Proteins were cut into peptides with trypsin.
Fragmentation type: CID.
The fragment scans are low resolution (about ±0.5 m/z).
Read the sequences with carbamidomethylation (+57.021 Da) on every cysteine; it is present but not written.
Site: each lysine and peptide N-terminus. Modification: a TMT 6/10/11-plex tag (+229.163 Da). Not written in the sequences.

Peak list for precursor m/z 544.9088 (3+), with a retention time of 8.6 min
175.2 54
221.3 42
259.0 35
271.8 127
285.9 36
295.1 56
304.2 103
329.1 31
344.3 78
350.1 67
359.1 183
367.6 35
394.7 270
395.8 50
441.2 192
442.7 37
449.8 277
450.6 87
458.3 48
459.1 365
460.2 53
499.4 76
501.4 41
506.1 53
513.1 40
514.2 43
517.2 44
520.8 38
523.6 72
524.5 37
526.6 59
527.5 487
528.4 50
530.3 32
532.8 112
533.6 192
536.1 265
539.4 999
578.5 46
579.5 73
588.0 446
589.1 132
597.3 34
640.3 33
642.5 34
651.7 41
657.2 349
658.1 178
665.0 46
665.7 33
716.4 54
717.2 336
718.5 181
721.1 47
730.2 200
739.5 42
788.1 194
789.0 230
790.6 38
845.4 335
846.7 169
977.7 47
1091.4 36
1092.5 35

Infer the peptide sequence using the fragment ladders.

The precursor m/z of 544.9088 at charge 3+ translates to a neutral mass of 1631.705 Da.

y series, reading in from the C-terminus, initial value water plus a proton (19.018):
y1 175.2: +156.2 = R
y2 304.2: +129.0 = E
y3 441.2: +137.0 = H
y5 657.2: +216.0 = tentatively D + T, or E + S, order unknown
y6 788.1: +130.9 = M
Final y -> MH+: 844.6 = a gap of unknown composition

The b series is read from the N-terminus and starts from a proton (1.007):
b1 344.3: +343.3 = N with the terminal +229.16
b 717.2: +372.9 = a gap of unknown composition
b 845.4: +128.2 = Q
b 1091.4: +246.0 = tentatively D + M, or F + V, or M(+15.99) + V, order unknown

Joining the ladders at b 1091.4 and y 657.2: 114.9 = D
Joining the ladders at b 1091.4 and y 441.2: 101.1 = T

The steps fix N[372.9]QMDTHER, where a mass stands for residues that they leave open.

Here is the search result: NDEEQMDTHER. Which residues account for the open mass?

DEE accounts for the 372.9 gap (calc. 373.112).
The whole peptide comes to 1631.705 Da, against 1631.705 measured.

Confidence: 99%
Fragment annotation: [(175.2, "y1"), (304.2, "y2"), (441.2, "y3"), (271.8, "y4++"), (657.2, "y5"), (329.1, "y5++"), (788.1, "y6"), (394.7, "y6++"), (344.3, "b1"), (717.2, "b4"), (359.1, "b4++"), (845.4, "b5"), (1091.4, "b7"), (730.2, "b10++"), (449.8, "y7-H2O++"), (459.1, "b2 or y7++"), (588.0, "y9++ or b3"), (658.1, "y5 isotope")]